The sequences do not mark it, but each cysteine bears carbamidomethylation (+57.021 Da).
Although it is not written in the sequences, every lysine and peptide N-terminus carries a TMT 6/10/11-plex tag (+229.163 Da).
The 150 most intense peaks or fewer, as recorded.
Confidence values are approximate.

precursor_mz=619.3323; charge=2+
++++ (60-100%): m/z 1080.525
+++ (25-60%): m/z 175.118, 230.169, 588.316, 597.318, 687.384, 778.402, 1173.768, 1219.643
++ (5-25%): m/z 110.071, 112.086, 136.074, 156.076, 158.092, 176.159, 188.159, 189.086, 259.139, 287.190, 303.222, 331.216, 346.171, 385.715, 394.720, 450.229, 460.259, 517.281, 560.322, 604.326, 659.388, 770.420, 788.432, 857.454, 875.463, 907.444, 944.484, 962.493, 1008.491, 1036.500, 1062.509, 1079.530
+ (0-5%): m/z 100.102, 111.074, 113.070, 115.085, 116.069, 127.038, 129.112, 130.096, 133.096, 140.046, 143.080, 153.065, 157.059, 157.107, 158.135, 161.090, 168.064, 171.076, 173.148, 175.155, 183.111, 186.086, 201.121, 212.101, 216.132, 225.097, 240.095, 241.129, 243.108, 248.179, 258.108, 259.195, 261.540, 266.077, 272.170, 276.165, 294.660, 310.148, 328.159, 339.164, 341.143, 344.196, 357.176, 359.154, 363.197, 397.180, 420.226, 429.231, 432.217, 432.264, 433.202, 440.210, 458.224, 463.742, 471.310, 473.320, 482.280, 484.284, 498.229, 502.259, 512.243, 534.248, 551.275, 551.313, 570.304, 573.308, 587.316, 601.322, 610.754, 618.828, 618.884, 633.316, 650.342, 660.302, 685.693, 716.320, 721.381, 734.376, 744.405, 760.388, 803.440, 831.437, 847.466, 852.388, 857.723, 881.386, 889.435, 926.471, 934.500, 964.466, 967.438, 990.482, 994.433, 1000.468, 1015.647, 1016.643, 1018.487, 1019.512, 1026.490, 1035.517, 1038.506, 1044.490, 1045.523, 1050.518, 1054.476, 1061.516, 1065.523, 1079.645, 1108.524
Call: TEGAVTSSTR
Confidence: 0.99
Alternative assignments: none in contention
Modified residues: only the fixed ones
Formula: C47[13C]4H89N14[15N]O20
Calculated mass: 1236.6513 Da
Precursor error: -1.0 ppm
Explained intensity: 45%
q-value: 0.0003
From protein: Pyrrolo-quinoline quinone repeat domain-containing protein (NEMVEDRAFT_v1g225329, A7TCQ0)
Precursor neutral mass: 1236.650 Da
Residues whose order the peaks leave open: none
Peak identities: 112.086 (imm(R-NH3)), 129.112 (imm(R)), 157.107 (y1-H2O), 158.092 (y1-NH3), 175.118 (y1), 230.169 (intact tag), 240.095 (EGA-H2O internal), 258.108 (EGA internal), 259.139 (y2-NH3), 276.165 (y2), 303.222 (a1), 331.216 (b1), 346.171 (y3-NH3), 357.176 (EGAV internal), 363.197 (y3), 432.217 (y4-H2O), 432.264 (a2), 433.202 (y4-NH3), 450.229 (y4), 460.259 (b2), 517.281 (b3), 534.248 (y5-NH3), 551.275 (y5), 560.322 (a4), 570.304 (b4-H2O), 588.316 (b4), 633.316 (y6-NH3), 650.342 (y6), 659.388 (a5), 687.384 (b5), 721.381 (y7), 760.388 (y8-H2O), 770.420 (b6-H2O), 778.402 (y8), 788.432 (b6), 847.466 (a7), 857.454 (b7-H2O), 875.463 (b7), 889.435 (y9-H2O), 907.444 (y9), 934.500 (a8), 944.484 (b8-H2O), 962.493 (b8), 1045.523 (b9-H2O)

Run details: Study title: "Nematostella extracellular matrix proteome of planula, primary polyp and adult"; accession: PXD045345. The sample comes from Nematostella vectensis. Sample conditions: material: decellularized mesoglea (extracellular matrix). Protease for the digest: trypsin. Source instrument: Q Exactive.